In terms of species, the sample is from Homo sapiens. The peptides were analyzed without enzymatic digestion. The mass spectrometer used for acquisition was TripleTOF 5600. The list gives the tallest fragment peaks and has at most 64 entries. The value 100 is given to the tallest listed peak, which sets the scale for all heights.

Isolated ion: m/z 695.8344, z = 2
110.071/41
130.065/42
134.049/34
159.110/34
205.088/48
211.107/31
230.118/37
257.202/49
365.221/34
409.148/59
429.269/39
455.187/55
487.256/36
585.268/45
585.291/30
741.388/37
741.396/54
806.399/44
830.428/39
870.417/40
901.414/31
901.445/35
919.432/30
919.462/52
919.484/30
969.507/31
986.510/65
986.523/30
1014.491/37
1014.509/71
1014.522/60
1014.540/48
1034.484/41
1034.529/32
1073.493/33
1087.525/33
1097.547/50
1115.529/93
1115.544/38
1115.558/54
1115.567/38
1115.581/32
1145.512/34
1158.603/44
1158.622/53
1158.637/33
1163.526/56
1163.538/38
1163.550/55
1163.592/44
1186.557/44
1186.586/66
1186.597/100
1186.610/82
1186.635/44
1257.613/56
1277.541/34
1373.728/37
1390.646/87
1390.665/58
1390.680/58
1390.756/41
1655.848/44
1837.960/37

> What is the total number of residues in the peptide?
12 amino acid residues.

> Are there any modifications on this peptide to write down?
No, there is none to report.

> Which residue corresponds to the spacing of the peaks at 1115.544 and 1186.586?
The observed gap, 71.042, agrees with the residue mass of alanine (A), 71.037.

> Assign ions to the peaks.
- y1, 134.05
- y2, 205.09
- y7, 806.40
- y8, 919.46
- y9, 1034.48
- y10, 1163.54
- y11, 1277.54
- b5, 585.29
- b6, 741.39
- b8, 1014.51
- b9, 1115.54
- b10, 1186.59
- b11, 1257.61
- y8-H2O, 901.45
- y10-H2O, 1145.51
- b2-NH3, 211.11
- b4-NH3, 455.19
- b9-H2O, 1097.55
- a8, 986.51
- a10, 1158.60
- prec, 1390.67

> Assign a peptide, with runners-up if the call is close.
LNEDLRSWTAAD 99%

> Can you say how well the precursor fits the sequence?
That is an error of +1.3 ppm, since the calculated m/z is 695.8335.

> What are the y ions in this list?
y1, y2, y7, y8, y9, y10 and y11.

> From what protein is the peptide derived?
HLA class I histocompatibility antigen, A alpha chain (HLA-A, P04439), residues 150 to 161 (other genes whose proteins hold it: 5).

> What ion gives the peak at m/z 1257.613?
You are looking at b11 at m/z 1257.613, which corresponds to the first 11 residues (LNEDLRSWTAA), charge 1+.